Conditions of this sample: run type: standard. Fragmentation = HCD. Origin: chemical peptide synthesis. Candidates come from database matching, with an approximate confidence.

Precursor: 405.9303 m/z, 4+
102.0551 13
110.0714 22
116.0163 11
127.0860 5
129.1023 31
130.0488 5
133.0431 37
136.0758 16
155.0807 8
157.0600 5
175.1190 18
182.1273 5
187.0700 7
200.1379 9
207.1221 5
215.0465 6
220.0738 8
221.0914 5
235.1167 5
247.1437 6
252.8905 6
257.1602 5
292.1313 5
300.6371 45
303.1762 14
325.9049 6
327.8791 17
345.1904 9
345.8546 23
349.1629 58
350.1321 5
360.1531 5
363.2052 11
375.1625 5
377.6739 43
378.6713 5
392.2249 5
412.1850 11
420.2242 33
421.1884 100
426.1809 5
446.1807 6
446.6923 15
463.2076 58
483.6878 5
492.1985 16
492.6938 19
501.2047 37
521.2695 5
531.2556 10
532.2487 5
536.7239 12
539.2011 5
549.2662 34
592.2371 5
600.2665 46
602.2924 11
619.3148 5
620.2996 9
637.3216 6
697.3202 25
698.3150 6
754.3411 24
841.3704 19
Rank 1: KAYGEAC[+57.0215]SGPHC[+57.0215]QR - confident
Mods: carbamidomethylation on C7 and carbamidomethylation on C12
Elemental formula: C65H101N23O22S2
Precursor mass error: -0.7 ppm
Backbone bonds with an ion: 12 of 13
Residues the ladder does not order: K1-A2
Fragment annotation: 102.06 immonium E; 110.07 immonium H; 127.09 int. GP-CO; 133.04 immonium C(cam); 136.08 immonium Y; 155.08 int. GP; 175.12 y1; 182.13 b2-H2O; 187.07 int. GE; 200.14 b2; 207.12 int. PH-CO; 221.09 int. YG; 235.12 int. PH; 292.13 int. AYG; 300.64 y4(2+); 303.18 y2; 345.19 b3-H2O; 349.16 y5(2+); 350.13 int. YGE; 363.21 b3; 377.67 y6(2+); 412.19 y7-H2O(2+); 420.22 b4; 421.19 y7(2+); 446.18 y3-NH3; 463.21 y3; 492.20 y8-H2O(2+); 492.69 y8-NH3(2+); 501.20 y8(2+); 521.27 a5; 531.26 b5-H2O; 536.72 y9(2+); 549.27 b5; 592.24 y10-H2O(2+); 600.27 y4; 602.29 b6-H2O; 620.30 b6; 697.32 y5; 754.34 y6; 841.37 y7